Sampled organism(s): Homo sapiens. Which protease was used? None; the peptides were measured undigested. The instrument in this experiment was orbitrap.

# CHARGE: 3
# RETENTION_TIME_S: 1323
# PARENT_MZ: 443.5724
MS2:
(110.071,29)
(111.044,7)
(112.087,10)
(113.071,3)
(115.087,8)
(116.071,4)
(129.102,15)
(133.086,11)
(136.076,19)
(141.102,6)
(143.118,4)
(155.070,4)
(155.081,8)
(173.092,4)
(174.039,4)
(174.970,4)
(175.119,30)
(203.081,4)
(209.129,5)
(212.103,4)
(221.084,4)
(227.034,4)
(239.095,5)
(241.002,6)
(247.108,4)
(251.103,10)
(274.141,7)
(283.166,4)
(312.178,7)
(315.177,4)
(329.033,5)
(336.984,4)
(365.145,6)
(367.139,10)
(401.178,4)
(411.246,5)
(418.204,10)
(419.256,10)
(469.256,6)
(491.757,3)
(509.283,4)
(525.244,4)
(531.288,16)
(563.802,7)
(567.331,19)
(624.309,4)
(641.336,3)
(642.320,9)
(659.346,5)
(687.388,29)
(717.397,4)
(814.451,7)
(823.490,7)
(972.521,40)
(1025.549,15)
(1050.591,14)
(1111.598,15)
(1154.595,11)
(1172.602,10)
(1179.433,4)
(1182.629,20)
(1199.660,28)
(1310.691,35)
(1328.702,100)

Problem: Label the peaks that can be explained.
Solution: imm R-NH3 (112.087), a2+ (173.092), y1+ (175.119), y3-NH3+ (401.178), y3+ (418.204), b5-H2O+ (509.283), y4+ (531.288), b6-H2O+ (624.309), b6+ (642.320), y5+ (687.388), y8+ (972.521), b9+ (1025.549), y9-NH3+ (1111.598), b10+ (1154.595), y10-NH3+ (1182.629), y10+ (1199.660), p+ (1328.702)

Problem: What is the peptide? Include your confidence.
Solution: EARGLDRINER
Posterior probability: 99%

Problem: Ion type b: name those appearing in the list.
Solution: b6, b9 and b10.

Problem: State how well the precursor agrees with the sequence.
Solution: Using the theoretical m/z of 443.5725, one obtains an error of -0.2 ppm.

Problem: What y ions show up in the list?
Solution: y1, y3, y4, y5, y8 and y10.

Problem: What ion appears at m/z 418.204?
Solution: What appears at m/z 418.204 is y3+, namely the last 3 residues (NER), charge 1+.